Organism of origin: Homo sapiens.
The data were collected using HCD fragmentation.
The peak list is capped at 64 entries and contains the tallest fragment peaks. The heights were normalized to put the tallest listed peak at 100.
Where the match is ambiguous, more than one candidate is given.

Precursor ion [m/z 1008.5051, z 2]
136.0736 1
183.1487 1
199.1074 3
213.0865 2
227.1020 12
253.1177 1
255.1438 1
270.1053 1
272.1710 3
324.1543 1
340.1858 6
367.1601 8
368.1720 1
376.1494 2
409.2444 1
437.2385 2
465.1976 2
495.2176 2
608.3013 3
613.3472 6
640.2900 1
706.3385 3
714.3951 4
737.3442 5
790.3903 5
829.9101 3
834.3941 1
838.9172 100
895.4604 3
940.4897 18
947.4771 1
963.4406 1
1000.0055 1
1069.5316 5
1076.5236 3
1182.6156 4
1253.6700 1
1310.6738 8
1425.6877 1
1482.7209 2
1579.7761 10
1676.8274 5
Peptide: PELPPGDGALEPETPMLPR - 99%
Formula: C89H142N22O29S | Monoisotopic mass: 2015.0034 Da | Precursor mass error: -3.8 ppm | Share of listed intensity explained: 89% | From protein: Reticulon-1 (RTN1, Q16799) | Position in protein: 534-552 | Protein's organism: Homo sapiens | Precursor neutral mass: 2014.996 Da | Order taken from the database: P1-E2, G8-A9, P12-E13, P15-L17, P18-R19
Peak assignments:
136.0736 1 unassigned
183.1487 1 unassigned
199.1074 3 a2
213.0865 2 unassigned
227.1020 12 b2
253.1177 1 unassigned
255.1438 1 y2-NH3
270.1053 1 int. PGD
272.1710 3 y2
324.1543 1 unassigned
340.1858 6 b3
367.1601 8 int. PPGD
368.1720 1 unassigned
376.1494 2 unassigned
409.2444 1 a4
437.2385 2 b4
465.1976 2 unassigned
495.2176 2 int. PPGDGA
608.3013 3 unassigned
613.3472 6 y5
640.2900 1 unassigned
706.3385 3 b7
714.3951 4 y6
737.3442 5 unassigned
790.3903 5 y15++
829.9101 3 y16-H2O++
834.3941 1 b9
838.9172 100 y16++
895.4604 3 y17++
940.4897 18 y8
947.4771 1 b10
963.4406 1 unassigned
1000.0055 1 unassigned
1069.5316 5 y9
1076.5236 3 b11
1182.6156 4 y10
1253.6700 1 unassigned
1310.6738 8 y12
1425.6877 1 y13
1482.7209 2 y14
1579.7761 10 y15
1676.8274 5 y16